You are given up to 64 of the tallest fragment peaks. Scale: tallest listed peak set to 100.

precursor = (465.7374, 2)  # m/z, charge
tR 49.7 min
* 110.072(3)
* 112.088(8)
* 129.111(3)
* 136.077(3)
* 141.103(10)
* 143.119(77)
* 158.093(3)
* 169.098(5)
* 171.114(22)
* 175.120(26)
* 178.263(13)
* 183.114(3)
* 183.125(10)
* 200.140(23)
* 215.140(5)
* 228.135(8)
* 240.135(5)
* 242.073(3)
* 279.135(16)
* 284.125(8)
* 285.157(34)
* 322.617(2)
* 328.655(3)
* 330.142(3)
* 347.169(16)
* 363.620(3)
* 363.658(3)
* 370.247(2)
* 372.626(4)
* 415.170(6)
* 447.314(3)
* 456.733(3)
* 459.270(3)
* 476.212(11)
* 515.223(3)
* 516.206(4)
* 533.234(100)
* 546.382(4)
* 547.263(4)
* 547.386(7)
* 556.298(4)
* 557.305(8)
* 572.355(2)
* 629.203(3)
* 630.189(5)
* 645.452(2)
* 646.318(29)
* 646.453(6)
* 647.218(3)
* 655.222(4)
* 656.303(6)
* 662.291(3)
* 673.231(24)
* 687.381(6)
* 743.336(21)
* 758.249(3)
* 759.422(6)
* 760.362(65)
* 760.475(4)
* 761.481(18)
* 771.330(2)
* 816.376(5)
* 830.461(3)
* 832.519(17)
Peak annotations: y1 +R 175.12; y3 +GD 347.17; y4 +E 476.21; y5 +G 533.23; y6 +L 646.32; y7 +N 760.36; b2 +GI 171.11; b3 +N 285.16; y1-NH3 158.09; y3-NH3 330.14; y5-H2O 515.22; y5-NH3 516.21; y7-NH3 743.34; a2 143.12; parent-H2O(2+) 456.73; internal IN-CO 200.14; internal IN 228.14; Imm-R-NH3 112.09
ID: GINLGEGDR (0.99)
Modified residues: none
Formula: C37H63N13O15
Precursor error: +3.9 ppm
Bonds covered: 6 of 8
Source protein: DNA gyrase subunit A (gyrA, Q2K8E2)
Species: Rhizobium etli
Neutral mass: 929.460 Da

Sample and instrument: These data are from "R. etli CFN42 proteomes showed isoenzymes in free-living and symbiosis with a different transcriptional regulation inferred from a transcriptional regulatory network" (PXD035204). The specimen is from Rhizobium etli CFN 42. Conditions of this sample: strain: CFN42; material: bacteroids from root nodules; setting: symbiosis with Phaseolus vulgaris; time: 18 days post-inoculation. The protein sample was treated with trypsin for digestion. The peptide ions were fragmented by HCD; the mass spectrometer was LTQ.